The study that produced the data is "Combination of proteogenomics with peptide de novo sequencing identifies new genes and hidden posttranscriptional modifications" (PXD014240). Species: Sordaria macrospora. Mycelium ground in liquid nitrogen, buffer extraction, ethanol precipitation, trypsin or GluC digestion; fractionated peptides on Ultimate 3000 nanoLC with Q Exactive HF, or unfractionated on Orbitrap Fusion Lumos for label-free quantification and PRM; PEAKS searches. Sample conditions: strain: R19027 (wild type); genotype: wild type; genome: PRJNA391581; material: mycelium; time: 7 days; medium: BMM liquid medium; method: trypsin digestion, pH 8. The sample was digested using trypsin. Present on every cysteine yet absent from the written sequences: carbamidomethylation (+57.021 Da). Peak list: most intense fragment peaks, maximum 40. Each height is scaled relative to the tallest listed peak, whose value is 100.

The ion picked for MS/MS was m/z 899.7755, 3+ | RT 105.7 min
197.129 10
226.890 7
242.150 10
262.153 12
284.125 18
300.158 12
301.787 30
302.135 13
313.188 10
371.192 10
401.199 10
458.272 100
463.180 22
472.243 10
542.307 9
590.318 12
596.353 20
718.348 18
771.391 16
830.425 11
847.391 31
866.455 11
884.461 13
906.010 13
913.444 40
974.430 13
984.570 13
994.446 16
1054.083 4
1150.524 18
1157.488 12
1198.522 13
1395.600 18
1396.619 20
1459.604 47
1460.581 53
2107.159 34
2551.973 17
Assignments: y2 +SR = 262.15, y4 +PV = 458.27, y6 +EM = 718.35, y7 +E = 847.39, y8 +M[Oxidation] = 994.45, y9 +Y = 1157.49, y13 = 1459.60, b3 +ATE = 302.14, b4 +V = 401.20, b5 +A = 472.24, b8 +LDA = 771.39, b9 +I = 884.46, y10-CH4SO = 1150.52, y13-CH4SO = 1395.60, b3-H2O = 284.13, b9-H2O = 866.46, internal PV = 197.13, internal IQ = 242.15, internal EVA = 300.16, internal AIQ = 313.19, internal ALDA = 371.19
Peptide call: ATEVALDAIQILGGMGYM[Oxidation]EEMPVSR (60%); alternatively ATEVALDAIQILGGM[Oxidation]GYMEEMPVSR (30%)
Localization is not certain.
Source protein: Isovaleryl-CoA dehydrogenase (SMACR_05027, A0A8S9A244) | Position in protein: 413-437 | Taxon: Sordaria macrospora | Precursor neutral mass: 2696.305 Da